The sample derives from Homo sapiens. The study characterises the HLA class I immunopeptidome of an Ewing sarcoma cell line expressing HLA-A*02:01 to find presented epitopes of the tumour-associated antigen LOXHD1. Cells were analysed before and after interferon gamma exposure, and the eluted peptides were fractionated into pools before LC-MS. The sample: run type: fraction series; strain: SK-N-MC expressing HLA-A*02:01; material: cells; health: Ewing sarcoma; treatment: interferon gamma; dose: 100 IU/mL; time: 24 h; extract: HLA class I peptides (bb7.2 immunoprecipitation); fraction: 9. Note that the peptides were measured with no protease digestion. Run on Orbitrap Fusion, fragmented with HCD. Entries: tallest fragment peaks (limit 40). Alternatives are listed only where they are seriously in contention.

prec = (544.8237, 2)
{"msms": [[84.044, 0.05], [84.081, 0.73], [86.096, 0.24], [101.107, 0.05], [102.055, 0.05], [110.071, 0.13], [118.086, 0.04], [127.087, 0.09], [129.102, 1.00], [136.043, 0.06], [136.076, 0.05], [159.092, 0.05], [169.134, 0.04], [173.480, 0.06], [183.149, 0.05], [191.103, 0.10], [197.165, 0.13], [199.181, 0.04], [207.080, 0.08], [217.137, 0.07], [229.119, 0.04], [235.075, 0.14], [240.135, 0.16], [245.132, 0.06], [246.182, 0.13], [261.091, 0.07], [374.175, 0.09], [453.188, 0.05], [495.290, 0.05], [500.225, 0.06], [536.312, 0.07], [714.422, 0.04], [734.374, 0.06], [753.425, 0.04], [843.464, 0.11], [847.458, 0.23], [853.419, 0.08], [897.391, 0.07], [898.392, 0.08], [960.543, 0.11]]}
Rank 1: KILMEVEKV - 0.99
Modifications: none
Matched intensity: 41%
Bonds covered: 6 of 8
Protein: Putative RNA-binding protein Luc7-like 1 (LUC7L, Q9NQ29)
Taxon: Homo sapiens
Residues the ladder does not order: M4-V6
Assignments: y1 = 118.086, y2 = 246.182, y6 = 734.374, y7 = 847.458, y8 = 960.543, b6 = 714.422, b7 = 843.464, a1 = 101.107, prec-NH3²⁺ = 536.312, int. LME = 374.175, E-H2O immonium = 84.044, K-NH3 immonium = 84.081, L/I immonium = 86.096, E immonium = 102.055